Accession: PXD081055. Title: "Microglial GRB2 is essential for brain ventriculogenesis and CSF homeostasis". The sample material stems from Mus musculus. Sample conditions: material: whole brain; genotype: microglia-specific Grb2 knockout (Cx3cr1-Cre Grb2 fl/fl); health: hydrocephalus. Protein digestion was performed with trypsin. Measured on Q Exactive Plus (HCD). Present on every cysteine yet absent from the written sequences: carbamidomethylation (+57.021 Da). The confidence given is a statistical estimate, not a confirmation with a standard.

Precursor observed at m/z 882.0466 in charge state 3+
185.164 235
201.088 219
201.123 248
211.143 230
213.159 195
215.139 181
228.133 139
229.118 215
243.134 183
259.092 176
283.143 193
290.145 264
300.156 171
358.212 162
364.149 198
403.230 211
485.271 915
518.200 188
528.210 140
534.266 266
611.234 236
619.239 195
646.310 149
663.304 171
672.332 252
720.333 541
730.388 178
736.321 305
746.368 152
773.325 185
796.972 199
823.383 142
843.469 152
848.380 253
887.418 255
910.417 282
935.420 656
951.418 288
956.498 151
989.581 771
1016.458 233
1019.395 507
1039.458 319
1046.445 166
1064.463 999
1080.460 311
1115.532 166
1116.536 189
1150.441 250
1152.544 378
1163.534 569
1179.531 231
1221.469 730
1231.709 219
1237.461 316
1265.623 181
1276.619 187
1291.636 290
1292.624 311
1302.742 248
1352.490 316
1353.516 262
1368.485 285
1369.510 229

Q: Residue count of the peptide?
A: Number of residues: 22.

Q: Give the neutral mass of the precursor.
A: The m/z less the proton mass (1.00728), all multiplied by 3, is 2643.118 Da.

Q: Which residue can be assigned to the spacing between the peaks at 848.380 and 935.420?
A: The spacing of 87.040 matches serine (S), whose residue mass is 87.032.

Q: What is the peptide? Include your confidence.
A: ELHDMFMDMAM(+15.99)LVESQGEMIDR [fairly high, 85%]; or ELHDMFMDM(+15.99)AMLVESQGEMIDR [very low, 10%]
Too few site-determining ions to place the modification firmly.

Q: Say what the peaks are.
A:
215.139 a2
243.134 b2
290.145 y2
403.230 y3
534.266 y4
611.234 b10 2+
663.304 y5
720.333 y6
773.325 b6
848.380 y7
935.420 y8
1019.395 b8
1046.445 y9-H2O
1064.463 y9
1150.441 b9
1163.534 y10
1221.469 b10
1276.619 y11
1368.485 b11